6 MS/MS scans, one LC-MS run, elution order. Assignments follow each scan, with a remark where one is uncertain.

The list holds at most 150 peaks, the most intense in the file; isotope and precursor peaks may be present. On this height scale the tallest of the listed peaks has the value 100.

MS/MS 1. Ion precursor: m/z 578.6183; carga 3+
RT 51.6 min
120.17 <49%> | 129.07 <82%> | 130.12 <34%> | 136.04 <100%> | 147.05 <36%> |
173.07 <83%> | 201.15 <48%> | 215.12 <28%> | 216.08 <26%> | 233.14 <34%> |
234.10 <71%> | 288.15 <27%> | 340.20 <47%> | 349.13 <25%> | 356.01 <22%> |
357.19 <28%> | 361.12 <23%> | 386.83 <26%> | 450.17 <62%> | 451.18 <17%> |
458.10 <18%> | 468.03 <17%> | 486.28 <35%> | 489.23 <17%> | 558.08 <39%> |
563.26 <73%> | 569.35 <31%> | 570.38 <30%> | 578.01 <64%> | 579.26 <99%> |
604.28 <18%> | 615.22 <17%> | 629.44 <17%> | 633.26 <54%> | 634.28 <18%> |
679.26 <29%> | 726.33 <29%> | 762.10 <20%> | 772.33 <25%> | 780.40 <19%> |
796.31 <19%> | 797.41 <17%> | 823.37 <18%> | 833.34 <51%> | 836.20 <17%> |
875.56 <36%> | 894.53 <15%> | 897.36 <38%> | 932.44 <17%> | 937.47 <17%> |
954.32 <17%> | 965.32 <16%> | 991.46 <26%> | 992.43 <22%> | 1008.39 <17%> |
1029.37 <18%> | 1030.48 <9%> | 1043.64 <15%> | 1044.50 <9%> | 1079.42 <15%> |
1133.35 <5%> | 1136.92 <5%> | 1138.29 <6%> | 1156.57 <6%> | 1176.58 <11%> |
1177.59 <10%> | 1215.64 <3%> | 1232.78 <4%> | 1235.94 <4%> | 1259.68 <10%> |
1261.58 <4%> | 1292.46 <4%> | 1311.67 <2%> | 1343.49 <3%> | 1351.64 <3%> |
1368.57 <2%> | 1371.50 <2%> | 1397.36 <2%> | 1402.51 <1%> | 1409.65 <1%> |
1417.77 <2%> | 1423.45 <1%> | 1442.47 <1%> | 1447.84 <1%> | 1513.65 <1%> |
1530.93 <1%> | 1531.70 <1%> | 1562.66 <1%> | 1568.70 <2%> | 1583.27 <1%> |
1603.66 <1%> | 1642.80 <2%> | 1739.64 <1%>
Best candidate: KEVEFFNNYLTDSK
Estimated probability: 0.99
Annotated peaks:
  120.17 immonium F
  129.07 y1-H2O
  136.04 immonium Y
  147.05 y1
  234.10 y2
  349.13 y3
  357.19 b3
  450.17 y4
  451.18 y4 isotope
  486.28 b4
  563.26 y5
  615.22 b5-H2O
  633.26 b5
  634.28 b5 isotope
  726.33 y6
  780.40 b6
  823.37 y7-NH3
  894.53 b7
  954.32 y8
  1008.39 b8
  1368.57 b11-NH3

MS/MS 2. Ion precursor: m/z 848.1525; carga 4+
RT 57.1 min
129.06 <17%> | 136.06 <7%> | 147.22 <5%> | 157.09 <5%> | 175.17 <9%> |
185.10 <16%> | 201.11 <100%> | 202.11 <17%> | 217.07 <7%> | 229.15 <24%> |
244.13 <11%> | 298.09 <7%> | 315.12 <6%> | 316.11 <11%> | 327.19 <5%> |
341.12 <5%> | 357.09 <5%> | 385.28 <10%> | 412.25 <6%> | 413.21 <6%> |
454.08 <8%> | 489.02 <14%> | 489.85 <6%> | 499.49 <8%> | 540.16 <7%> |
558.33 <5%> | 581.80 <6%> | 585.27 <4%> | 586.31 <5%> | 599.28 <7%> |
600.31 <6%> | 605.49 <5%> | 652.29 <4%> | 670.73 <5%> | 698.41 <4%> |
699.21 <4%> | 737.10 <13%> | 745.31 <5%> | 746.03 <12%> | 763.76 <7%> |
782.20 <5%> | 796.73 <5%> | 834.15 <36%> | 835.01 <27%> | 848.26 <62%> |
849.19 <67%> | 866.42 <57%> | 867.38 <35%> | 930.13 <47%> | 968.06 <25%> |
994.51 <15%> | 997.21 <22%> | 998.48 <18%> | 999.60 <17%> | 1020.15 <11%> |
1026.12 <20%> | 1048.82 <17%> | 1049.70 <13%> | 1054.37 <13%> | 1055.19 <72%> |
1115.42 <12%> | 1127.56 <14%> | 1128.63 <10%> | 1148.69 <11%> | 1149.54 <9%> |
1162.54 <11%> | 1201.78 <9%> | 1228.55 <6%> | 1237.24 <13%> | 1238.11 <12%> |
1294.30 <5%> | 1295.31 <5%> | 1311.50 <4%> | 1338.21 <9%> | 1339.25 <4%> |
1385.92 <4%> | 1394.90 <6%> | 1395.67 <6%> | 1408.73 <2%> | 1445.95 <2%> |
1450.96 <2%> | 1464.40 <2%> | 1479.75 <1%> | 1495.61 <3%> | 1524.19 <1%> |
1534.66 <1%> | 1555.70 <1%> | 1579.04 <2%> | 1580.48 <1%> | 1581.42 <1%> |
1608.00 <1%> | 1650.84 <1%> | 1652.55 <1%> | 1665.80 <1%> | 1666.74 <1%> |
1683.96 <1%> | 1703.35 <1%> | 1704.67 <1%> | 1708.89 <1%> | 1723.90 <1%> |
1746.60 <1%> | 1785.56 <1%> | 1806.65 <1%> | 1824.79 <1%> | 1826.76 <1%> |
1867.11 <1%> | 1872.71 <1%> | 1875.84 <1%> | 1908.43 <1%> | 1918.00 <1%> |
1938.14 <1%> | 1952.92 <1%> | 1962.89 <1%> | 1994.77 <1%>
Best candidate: DISSSLNSLADSNAREFEDESKQPAVGETHR
Estimated probability: 0.99
Annotated peaks:
  175.17 y1
  201.11 a2
  229.15 b2
  298.09 b3-H2O
  316.11 b3
  385.28 y7++ or b4-H2O
  585.27 b6-H2O
  599.28 y5
  605.49 y11++
  698.41 y6
  866.42 y8
  867.38 y8 isotope
  930.13 y16++
  994.51 y9
  1162.54 a12
  1201.78 y21++
  1237.24 y22++
  1311.50 b24++

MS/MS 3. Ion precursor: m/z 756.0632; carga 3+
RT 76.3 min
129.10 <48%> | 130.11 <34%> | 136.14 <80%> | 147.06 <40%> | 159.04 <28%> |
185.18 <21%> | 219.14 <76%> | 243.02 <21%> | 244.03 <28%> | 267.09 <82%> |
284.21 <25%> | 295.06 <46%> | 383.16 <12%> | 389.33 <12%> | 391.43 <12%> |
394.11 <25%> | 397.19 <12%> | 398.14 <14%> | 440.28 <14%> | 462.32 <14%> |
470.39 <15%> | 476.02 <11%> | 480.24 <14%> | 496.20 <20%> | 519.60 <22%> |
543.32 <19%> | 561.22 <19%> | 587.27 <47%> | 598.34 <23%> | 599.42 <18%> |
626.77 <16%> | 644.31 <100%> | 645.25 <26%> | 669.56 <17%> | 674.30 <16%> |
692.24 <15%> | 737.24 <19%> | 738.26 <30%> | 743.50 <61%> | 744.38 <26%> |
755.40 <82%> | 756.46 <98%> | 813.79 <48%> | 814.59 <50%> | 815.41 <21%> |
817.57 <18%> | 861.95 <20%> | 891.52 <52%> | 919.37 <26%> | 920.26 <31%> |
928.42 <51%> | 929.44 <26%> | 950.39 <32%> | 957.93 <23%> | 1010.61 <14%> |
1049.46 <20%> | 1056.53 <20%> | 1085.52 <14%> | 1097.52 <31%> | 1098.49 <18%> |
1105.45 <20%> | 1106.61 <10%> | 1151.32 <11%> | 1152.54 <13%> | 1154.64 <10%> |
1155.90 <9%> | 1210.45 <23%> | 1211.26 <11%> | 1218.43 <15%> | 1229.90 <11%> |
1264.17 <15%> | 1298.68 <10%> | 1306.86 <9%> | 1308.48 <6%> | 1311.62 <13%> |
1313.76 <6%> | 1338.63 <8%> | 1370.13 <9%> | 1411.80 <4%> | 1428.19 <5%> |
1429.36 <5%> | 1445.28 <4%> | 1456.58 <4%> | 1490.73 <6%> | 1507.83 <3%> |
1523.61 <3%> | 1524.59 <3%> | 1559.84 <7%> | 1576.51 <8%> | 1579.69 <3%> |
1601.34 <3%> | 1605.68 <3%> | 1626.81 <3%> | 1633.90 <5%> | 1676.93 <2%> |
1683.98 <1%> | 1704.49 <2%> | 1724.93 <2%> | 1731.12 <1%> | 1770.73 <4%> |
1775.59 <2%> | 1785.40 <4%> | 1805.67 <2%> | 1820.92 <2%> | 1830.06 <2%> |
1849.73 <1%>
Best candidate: YMVADKFIELQNAVGPEITK
Estimated probability: 0.99
Annotated peaks:
  129.10 y1-H2O
  136.14 immonium Y
  147.06 y1
  267.09 a2
  295.06 b2
  394.11 b3
  587.27 y5
  644.31 y6
  645.25 y6 isotope
  743.50 y7
  744.38 y7 isotope
  814.59 y8
  815.41 y8 isotope
  928.42 y9
  929.44 y9 isotope
  950.39 b8-H2O
  1056.53 y10
  1097.52 b9
  1098.49 b9 isotope
  1152.54 y11-NH3
  1210.45 b10
  1211.26 b10 isotope
  1298.68 y12
  1338.63 b11
  1411.80 y13
  1523.61 b13
  1524.59 b13 isotope
  1605.68 b14-NH3

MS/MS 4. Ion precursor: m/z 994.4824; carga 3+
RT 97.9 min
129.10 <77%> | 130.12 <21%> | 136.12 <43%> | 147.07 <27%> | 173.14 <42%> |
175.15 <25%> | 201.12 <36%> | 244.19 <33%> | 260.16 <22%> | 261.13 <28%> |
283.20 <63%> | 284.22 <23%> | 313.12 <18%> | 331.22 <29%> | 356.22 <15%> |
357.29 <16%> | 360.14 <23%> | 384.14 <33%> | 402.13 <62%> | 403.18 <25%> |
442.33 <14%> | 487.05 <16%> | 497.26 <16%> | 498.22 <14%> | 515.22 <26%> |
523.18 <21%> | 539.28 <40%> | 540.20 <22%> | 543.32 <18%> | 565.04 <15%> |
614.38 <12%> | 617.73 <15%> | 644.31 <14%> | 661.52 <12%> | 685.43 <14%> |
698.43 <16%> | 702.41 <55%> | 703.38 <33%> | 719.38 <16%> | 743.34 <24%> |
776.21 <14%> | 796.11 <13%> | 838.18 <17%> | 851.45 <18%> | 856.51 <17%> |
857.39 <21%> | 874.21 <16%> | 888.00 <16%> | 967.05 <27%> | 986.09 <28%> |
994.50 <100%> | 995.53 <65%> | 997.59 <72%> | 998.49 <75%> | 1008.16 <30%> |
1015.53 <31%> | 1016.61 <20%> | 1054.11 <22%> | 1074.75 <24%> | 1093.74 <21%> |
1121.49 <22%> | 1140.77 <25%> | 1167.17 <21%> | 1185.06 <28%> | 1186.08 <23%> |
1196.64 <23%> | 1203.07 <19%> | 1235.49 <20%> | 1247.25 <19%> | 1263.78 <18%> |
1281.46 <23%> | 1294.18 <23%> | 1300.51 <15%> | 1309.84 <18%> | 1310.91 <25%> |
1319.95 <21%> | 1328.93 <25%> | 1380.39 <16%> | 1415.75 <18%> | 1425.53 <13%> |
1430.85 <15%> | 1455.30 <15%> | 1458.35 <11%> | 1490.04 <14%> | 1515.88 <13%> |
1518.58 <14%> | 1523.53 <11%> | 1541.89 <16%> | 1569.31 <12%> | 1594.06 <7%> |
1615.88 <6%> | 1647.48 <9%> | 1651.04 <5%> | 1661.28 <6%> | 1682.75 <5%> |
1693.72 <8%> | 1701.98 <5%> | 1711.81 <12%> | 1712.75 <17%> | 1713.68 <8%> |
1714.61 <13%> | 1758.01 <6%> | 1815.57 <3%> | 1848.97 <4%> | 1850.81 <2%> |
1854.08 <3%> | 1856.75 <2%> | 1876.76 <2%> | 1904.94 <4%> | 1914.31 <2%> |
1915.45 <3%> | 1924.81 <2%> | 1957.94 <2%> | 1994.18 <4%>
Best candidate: SGDAAIVEMVPGKPM(ox)CVESFSQYPPLGR
Estimated probability: 0.85
Lower-ranked matches: something else [0.15]
Annotated peaks:
  136.12 immonium Y
  173.14 y3++
  175.15 y1
  260.16 b3
  313.12 b4-H2O
  331.22 b4
  384.14 b5-H2O
  402.13 b5
  442.33 y4
  497.26 b6-H2O
  515.22 b6
  539.28 y5
  614.38 b7
  685.43 y6-NH3
  702.41 y6
  703.38 y6 isotope
  743.34 b8
  851.45 b17++
  1140.77 b22++
  1185.06 y21++
  1701.98 b17

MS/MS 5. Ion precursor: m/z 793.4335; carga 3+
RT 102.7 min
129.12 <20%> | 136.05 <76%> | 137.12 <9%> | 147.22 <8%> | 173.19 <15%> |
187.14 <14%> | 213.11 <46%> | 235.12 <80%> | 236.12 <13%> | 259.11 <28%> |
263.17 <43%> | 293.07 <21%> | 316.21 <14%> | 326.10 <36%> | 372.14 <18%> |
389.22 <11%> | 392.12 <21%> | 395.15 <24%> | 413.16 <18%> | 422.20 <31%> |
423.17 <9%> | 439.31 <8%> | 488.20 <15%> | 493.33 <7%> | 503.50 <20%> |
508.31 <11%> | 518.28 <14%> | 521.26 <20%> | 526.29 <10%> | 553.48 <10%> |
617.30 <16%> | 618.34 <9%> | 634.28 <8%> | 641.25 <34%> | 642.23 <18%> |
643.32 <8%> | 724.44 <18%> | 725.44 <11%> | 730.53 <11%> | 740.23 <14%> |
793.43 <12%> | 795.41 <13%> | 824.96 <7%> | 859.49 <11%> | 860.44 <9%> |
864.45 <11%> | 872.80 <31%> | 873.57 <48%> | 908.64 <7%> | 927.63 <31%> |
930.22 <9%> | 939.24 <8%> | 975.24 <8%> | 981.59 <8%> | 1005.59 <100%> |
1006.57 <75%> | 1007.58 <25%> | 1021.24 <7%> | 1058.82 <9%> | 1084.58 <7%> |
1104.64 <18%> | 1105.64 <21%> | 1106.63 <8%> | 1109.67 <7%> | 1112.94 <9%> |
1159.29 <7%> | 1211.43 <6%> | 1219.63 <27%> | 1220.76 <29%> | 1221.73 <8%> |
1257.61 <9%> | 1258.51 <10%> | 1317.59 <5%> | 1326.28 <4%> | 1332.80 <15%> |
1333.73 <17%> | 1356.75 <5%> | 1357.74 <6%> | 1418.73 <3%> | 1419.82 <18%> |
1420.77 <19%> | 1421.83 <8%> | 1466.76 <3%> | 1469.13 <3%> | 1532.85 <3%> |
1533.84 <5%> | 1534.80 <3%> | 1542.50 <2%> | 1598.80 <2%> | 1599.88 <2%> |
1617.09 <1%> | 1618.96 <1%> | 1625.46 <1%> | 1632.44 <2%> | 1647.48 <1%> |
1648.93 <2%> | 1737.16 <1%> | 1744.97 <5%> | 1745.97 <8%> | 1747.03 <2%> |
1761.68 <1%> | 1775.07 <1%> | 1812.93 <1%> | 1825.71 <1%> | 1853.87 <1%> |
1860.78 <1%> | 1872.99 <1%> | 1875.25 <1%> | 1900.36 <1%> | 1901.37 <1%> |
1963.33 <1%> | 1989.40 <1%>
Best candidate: VYEELPDLSLDVPLAHVVLEK
Estimated probability: 0.99
Annotated peaks:
  129.12 y1-H2O
  136.05 immonium Y
  147.22 y1
  235.12 a2
  259.11 y2-NH3
  263.17 b2
  372.14 y3-NH3
  389.22 y3
  392.12 b3
  488.20 y4
  503.50 y9++
  521.26 b4
  617.30 b5-NH3
  618.34 b5-NH3 isotope
  634.28 b5
  724.44 y6
  725.44 y6 isotope
  824.96 y15++
  864.45 y16-NH3++ or y16-H2O++
  872.80 y16++
  908.64 y8
  1005.59 y9
  1006.57 y9 isotope
  1058.82 y19++
  1104.64 y10
  1219.63 y11
  1332.80 y12
  1419.82 y13
  1420.77 y13 isotope
  1532.85 y14
  1744.97 y16

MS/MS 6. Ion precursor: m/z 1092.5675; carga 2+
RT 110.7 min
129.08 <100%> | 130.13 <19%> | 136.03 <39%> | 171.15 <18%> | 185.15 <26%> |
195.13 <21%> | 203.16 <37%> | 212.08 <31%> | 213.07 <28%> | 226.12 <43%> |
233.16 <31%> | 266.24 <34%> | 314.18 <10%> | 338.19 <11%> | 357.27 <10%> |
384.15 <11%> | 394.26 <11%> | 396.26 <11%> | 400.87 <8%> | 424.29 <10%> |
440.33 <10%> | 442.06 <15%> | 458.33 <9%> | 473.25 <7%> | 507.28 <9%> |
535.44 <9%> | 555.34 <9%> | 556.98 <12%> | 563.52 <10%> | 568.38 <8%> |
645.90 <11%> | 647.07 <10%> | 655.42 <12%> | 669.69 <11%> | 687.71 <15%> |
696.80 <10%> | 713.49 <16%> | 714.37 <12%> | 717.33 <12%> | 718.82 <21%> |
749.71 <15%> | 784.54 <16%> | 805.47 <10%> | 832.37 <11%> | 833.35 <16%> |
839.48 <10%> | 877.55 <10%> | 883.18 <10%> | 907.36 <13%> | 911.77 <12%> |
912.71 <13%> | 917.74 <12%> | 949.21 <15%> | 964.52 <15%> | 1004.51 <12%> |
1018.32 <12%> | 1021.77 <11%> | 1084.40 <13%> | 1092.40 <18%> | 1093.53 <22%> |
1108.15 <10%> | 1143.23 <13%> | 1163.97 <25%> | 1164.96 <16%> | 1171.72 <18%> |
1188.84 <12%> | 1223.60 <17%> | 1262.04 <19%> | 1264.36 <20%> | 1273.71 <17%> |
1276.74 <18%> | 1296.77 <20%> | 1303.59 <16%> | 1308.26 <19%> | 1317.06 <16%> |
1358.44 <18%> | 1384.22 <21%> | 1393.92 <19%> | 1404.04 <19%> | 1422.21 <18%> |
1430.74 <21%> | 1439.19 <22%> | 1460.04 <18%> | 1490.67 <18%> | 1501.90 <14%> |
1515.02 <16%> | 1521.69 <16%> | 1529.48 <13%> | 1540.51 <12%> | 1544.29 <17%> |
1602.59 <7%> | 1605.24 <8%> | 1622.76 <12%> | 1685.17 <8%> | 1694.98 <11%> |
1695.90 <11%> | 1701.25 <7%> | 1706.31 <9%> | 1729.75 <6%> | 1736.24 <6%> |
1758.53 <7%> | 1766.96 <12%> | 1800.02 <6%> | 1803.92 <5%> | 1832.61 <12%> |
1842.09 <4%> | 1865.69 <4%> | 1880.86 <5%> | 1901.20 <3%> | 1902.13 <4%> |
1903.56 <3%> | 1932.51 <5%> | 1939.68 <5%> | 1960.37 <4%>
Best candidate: unidentified

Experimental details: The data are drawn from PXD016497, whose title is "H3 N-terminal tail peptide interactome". Material from Xenopus laevis was analysed. Sample conditions: material: egg extract; extract: biotinylated H3.3 N-terminal tail peptide pull-down, streptavidin beads. For digestion, trypsin was used. MS instrument: Orbitrap Fusion | fragmentation: HCD. Fragment m/z values are accurate only to about 0.5.